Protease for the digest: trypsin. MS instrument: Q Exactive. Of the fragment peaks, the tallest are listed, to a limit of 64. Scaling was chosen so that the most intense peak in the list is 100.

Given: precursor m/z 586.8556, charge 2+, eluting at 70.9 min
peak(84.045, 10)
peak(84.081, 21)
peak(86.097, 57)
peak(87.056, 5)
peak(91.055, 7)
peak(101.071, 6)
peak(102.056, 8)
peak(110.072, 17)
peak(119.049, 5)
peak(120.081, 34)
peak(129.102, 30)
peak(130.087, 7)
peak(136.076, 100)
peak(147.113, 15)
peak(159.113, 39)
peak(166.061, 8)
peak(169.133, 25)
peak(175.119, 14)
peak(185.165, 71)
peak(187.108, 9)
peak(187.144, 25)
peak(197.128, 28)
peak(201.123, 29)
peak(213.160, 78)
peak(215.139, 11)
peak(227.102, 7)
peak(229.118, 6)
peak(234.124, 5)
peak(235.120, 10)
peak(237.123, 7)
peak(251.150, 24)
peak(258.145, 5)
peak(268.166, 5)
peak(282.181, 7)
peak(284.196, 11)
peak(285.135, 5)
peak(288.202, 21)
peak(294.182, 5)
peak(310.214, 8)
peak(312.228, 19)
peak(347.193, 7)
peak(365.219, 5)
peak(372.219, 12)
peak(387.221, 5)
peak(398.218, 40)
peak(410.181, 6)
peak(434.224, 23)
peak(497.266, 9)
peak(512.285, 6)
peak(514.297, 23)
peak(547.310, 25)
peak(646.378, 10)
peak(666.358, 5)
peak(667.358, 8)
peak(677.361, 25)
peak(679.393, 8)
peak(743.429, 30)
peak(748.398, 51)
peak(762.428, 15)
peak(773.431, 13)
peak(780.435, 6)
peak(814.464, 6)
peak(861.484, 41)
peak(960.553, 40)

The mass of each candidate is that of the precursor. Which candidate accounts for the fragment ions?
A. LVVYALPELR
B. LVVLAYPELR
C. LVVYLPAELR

Answer: B

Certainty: confident
Fragment ions: 175.119 y(1) +R, 288.202 y(2) +L, 514.297 y(4) +PE, 677.361 y(5) +Y, 748.398 y(6) +A, 861.484 y(7) +L, 960.553 y(8) +V, 213.160 b(2) +LV, 312.228 b(3) +V, 497.266 y(4)-NH3, 185.165 a(2), 227.102 int PE, 284.196 int VLA, 84.045 imm E-H2O, 86.097 imm L/I, 102.056 imm E, 136.076 imm Y
Probable co-eluting peptide: IHFPLATYAPVISAEK, charge 3, m/z 586.33; its peaks: 147.113 y(1), 251.150 b(2), 347.193 y(3), 398.218 b(3), 434.224 y(4), 547.310 y(5), 646.378 y(6), 679.393 b(6), 743.429 y(7), 780.435 b(7), 814.464 y(8)